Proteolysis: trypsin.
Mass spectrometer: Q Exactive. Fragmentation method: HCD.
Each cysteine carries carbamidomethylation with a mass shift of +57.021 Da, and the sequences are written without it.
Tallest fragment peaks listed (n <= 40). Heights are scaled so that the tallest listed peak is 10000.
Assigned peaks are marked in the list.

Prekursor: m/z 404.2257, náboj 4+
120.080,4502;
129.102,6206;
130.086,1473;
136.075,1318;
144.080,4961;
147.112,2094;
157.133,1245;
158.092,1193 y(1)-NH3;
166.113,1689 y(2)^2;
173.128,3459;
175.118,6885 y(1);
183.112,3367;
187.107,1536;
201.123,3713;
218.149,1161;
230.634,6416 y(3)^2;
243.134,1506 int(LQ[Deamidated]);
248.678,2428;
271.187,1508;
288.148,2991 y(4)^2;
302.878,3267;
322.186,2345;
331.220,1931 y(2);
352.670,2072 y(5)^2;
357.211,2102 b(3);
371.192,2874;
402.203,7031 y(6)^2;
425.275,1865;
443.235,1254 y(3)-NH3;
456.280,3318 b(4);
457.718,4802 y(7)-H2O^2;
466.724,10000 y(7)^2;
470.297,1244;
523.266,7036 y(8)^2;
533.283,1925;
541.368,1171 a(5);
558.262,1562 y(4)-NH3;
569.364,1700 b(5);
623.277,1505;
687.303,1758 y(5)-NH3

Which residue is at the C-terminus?
It is arginine (R).

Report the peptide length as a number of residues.
Length: 13 residues.

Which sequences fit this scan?
LKDVLLQ[Deamidated]VEDERR
Posterior probability: 98%

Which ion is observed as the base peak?
The ion observed at m/z 466.724 is y(7)^2. It represents the last 7 residues (QVEDERR), charge 2+.